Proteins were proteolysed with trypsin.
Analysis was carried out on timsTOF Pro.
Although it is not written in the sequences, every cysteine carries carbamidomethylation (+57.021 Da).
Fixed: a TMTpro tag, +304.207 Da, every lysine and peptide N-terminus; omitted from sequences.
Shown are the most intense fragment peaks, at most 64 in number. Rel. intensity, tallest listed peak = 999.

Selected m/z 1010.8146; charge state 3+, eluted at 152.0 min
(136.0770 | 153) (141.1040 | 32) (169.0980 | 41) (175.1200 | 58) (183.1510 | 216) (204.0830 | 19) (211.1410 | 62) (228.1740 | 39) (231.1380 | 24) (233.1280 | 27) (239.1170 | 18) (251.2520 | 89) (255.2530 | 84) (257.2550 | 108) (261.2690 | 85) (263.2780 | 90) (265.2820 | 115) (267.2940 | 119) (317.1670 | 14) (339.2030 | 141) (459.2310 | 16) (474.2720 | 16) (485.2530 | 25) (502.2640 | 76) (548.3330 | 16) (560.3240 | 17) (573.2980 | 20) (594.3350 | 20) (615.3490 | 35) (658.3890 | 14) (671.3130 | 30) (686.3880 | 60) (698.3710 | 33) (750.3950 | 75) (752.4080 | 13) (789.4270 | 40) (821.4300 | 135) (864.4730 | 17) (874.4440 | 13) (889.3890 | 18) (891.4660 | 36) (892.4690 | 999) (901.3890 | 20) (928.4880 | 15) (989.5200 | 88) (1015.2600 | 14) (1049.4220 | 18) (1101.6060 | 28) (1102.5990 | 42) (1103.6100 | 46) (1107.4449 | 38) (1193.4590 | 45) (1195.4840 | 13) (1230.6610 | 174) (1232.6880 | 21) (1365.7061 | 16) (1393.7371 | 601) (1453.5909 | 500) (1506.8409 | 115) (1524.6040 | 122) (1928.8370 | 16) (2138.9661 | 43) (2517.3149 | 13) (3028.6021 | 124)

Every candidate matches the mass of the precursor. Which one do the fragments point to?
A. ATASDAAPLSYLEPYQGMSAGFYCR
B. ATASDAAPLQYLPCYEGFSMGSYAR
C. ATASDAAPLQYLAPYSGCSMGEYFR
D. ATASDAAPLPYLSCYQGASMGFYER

Candidate C, ATASDAAPLQYLAPYSGCSMGEYFR. Matched fragment ions of the b and y series: 9 for A, 13 for B, 19 for C and 11 for D.

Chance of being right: 99%
Assignments: Y immonium 136.0770; int. AP 169.0980; y1 175.1200; int. PLQ 339.2030; y3 485.2530; int. PLQY 502.2640; b3 548.3330; int. PLQYL 615.3490; y5 671.3130; int. PLQYLA 686.3880; b5 750.3950; b6 821.4300; a7 864.4730; b7-H2O 874.4440; y7 889.3890; b7 892.4690; b8 989.5200; y8 1049.4220; b9 1102.5990; b9 isotope 1103.6100; y10 1193.4590; b10 1230.6610; b11 1393.7371; y12 1453.5909; b12 1506.8409; y13 1524.6040; y16 1928.8370; y18 2138.9661